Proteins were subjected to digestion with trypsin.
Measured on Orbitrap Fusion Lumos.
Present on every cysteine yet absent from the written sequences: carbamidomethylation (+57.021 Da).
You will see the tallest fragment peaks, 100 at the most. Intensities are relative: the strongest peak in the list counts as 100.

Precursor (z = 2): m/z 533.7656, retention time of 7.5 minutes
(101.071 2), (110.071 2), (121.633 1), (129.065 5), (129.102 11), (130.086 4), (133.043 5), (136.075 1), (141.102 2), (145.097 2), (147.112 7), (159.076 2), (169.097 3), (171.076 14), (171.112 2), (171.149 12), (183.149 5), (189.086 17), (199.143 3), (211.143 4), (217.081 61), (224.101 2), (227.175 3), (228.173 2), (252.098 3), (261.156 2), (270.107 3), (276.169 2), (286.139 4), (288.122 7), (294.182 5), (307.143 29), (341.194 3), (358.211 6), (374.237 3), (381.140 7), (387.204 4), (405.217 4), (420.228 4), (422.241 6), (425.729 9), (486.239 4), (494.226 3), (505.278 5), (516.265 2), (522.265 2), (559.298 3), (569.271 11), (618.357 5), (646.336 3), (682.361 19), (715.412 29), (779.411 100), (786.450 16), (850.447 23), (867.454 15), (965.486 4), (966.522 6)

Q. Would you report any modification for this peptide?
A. Reportable modification: yes; oxidation on M6.

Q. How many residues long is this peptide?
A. 9 residues.

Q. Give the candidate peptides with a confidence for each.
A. TDAPLM(ox)QFK, 99%

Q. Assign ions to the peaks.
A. 101.071 immonium Q, 129.102 y(1)-H2O, 130.086 y(1)-NH3, 141.102 int(AP-CO), 147.112 y(1), 169.097 int(AP), 183.149 int(PL-CO), 189.086 a(2), 211.143 int(PL), 217.081 b(2), 270.107 b(3)-H2O, 276.169 y(2)-H2O, 288.122 b(3), 294.182 y(2), 405.217 y(3)-NH3, 422.241 y(3), 425.729 y(7)++, 486.239 int(PLM(ox)Q), 505.278 y(4)-CH4SO, 569.271 y(4), 618.357 y(5)-CH4SO, 682.361 y(5), 715.412 y(6)-CH4SO, 779.411 y(6), 786.450 y(7)-CH4SO, 850.447 y(7), 965.486 y(8)

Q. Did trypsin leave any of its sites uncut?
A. There are none.

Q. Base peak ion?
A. The signal at m/z 779.411 corresponds to y(6), namely the last 6 residues (PLMQFK), charge 1+.

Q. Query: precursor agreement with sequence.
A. The m/z calculates to 533.7655, so the error is +0.2 ppm.